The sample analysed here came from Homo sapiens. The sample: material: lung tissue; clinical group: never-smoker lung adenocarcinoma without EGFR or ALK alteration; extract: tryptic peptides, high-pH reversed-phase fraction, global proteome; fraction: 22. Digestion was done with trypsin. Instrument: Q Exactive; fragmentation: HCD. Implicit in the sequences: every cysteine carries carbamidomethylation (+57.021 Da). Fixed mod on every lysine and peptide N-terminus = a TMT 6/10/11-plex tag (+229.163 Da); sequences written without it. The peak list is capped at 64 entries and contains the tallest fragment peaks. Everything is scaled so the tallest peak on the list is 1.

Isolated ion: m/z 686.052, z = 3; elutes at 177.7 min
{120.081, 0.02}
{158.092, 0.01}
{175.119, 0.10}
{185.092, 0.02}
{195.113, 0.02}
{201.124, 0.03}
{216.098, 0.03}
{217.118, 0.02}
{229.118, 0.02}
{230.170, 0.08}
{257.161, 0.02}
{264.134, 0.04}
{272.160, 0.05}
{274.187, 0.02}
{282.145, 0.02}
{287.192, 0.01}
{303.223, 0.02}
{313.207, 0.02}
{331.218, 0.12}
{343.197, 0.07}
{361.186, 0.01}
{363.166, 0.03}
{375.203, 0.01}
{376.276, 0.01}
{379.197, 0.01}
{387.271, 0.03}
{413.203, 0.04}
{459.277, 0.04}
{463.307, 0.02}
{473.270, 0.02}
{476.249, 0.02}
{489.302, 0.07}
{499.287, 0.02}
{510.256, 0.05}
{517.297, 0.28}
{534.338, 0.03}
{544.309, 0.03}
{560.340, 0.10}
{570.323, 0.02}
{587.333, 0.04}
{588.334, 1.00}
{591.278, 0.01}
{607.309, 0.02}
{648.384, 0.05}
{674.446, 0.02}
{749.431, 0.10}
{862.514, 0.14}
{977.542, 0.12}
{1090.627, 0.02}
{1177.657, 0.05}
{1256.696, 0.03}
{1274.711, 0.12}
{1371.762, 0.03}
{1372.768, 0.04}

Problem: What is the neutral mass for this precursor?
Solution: That works out to 2055.134 Da: (m/z − 1.00728) × 3.

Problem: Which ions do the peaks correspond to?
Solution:
y1 +R 175.119
y2 +V 274.187
y3 +L 387.271
y4 +F 534.338
y5 +N 648.384
y6 +T 749.431
y7 +L 862.514
y8 +D 977.542
y9 +I 1090.627
y10 +S 1177.657
y11 +P 1274.711
y12 +P 1371.762
b1 +T 331.218
b2 +W 517.297
b3 +A 588.334
y1-NH3 158.092
y2-NH3 257.161
y11-H2O 1256.696
b2-H2O 499.287
b3-H2O 570.323
a1 303.223
a2 489.302
a3 560.340
internal PS 185.092
internal PP 195.113
internal SI 201.124
internal TN 216.098
internal ID 229.118
internal PPS-H2O 264.134
internal PPS 282.145
internal TNF 363.166
internal NFL 375.203
internal PPPS 379.197
internal PSID 413.203
internal LTNF 476.249
internal PPSID 510.256
internal PPPSID 607.309
imm. F 120.081
intact tag 230.170
y12 13C 1372.768

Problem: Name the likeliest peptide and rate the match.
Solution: TWAPPPSIDLTNFLVR
Certainty: 99%

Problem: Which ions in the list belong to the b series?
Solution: b1, b2 and b3.

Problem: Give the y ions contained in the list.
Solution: y1, y2, y3, y4, y5, y6, y7, y8, y9, y10, y11 and y12.

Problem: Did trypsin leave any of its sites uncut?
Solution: None.

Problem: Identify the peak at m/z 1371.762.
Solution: The ion y12 accounts for m/z 1371.762: the last 12 residues (PPSIDLTNFLVR), charge 1+.